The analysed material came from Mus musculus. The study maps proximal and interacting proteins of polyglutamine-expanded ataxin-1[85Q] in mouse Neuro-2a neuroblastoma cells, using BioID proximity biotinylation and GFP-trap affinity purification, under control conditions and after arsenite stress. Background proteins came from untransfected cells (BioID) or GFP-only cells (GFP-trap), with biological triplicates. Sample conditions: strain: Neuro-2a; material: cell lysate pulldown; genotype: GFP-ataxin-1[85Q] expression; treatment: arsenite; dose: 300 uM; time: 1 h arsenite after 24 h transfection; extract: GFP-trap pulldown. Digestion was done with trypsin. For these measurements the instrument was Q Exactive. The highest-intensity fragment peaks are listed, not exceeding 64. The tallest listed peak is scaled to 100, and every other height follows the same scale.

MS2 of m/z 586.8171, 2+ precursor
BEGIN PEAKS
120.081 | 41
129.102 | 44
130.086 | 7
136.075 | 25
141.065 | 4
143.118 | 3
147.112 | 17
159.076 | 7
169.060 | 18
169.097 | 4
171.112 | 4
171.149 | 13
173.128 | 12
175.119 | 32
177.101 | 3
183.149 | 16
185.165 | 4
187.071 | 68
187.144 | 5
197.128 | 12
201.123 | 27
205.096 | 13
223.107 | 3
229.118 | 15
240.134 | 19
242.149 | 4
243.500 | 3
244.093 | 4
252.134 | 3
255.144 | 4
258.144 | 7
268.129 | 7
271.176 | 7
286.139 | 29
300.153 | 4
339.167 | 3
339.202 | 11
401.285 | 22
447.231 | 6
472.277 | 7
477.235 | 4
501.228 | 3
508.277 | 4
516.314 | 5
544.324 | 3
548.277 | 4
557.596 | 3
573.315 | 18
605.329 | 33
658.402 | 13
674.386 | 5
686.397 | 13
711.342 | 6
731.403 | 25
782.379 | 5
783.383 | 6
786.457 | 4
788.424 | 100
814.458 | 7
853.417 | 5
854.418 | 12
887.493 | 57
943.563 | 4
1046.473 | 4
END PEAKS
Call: EGVVGGSADLIR
Conf.: 0.99
Runners-up: none
Calculated mass: 1171.6197 Da; Error: -0.0 ppm; Intensity explained: 49%; Cleavages seen: 8 of 11; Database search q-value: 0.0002; Species: Mus musculus; Order not shown by the fragments: E1-G2, S7-A8
Marked peaks:
159.08	a2
169.06	b2-H2O
175.12	y1
187.07	b2
201.12	int(DL-CO)
229.12	int(DL)
258.14	a3
268.13	b3-H2O
271.18	y2-NH3
286.14	b3
300.15	int(ADL)
401.29	y3
516.31	y4
674.39	y6
731.40	y7
788.42	y8
887.49	y9